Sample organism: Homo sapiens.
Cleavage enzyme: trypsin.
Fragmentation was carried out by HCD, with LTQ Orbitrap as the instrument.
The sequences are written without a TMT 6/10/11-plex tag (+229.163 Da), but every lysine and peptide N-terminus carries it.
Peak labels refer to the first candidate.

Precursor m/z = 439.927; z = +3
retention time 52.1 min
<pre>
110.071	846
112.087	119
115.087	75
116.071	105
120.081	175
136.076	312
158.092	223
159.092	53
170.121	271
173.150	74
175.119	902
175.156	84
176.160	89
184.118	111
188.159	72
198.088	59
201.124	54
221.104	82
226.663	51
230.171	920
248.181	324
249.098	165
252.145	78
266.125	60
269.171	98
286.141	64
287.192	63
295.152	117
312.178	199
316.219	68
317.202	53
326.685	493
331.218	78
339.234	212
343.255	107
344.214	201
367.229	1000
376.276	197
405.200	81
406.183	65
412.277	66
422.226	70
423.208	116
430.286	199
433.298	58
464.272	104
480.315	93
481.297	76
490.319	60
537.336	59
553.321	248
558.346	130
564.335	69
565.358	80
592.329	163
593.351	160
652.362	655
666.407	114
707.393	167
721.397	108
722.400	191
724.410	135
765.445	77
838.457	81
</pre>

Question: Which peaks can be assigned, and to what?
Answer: y1 +R 175.119, y2 +H 312.178, y4 +LQ 553.321, y5 +L 666.407, y7 +GD 838.457, b1 +H 367.229, b1++ 184.118, b2 +I 480.315, b3 +G 537.336, b3++ 269.171, b4 +D 652.362, b4++ 326.685, b5 +L 765.445, y1-NH3 158.092, y2-NH3 295.152, y3-H2O 422.226, y3-NH3 423.208, a1 339.234, internal QH 266.125, internal IGD 286.141, Imm-H 110.071, Imm-R-NH3 112.087, tag ion 230.171

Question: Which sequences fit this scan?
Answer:
#1 HIGDLLQHR 0.99

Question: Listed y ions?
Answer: y1, y2, y4, y5 and y7.

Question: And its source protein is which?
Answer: Transcription factor IIIB 50 kDa subunit (BRF2, Q9HAW0), residues 296 to 304.

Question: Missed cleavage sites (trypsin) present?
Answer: Zero missed sites.